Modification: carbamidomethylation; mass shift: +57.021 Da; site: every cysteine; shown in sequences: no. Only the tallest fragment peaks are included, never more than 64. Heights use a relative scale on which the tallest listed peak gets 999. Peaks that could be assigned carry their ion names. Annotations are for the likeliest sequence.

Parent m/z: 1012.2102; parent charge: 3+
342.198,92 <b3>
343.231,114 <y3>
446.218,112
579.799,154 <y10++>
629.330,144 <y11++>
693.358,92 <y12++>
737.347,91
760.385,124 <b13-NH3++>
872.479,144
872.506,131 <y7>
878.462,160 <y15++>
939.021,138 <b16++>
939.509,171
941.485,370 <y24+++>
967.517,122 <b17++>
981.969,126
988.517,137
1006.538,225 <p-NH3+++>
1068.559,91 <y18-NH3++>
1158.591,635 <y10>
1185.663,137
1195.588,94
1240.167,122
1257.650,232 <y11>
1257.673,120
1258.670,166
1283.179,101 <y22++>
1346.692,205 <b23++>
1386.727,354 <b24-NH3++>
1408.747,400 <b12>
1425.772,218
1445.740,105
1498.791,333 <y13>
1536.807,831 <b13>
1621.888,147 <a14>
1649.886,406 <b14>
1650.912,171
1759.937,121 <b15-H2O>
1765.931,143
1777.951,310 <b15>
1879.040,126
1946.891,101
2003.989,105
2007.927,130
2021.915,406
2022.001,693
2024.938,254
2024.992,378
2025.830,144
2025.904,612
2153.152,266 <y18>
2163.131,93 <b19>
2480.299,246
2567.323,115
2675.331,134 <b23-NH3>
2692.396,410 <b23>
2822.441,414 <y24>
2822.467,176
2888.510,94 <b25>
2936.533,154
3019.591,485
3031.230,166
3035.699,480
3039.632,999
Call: VLEQSPLDRLQQ[Deamidated]QIQVGNDWTNKPVK
Posterior probability: 80%
Other candidates: VLEQSPLDRLQ[Deamidated]QQIQVGNDWTNKPVK (10%)
The fragments leave the site open.
Source protein: RHS repeat-associated core domain-containing protein (D1632_15395, A0A3M7L9P9)
Protein's organism: Chryseobacterium nematophagum
Precursor neutral mass: 3033.609 Da

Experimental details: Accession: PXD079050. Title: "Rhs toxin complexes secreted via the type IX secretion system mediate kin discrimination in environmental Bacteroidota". The sample was prepared from Chryseobacterium nematophagum. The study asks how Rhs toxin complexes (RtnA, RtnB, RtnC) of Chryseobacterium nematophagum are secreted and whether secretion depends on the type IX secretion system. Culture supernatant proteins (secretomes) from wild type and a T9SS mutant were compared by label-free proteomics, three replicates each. The sample: material: culture supernatant (secreted proteins); genotype: wild type; time: overnight culture; extract: TCA precipitation. Protein cleavage by trypsin. The mass spectrometer was timsTOF HT.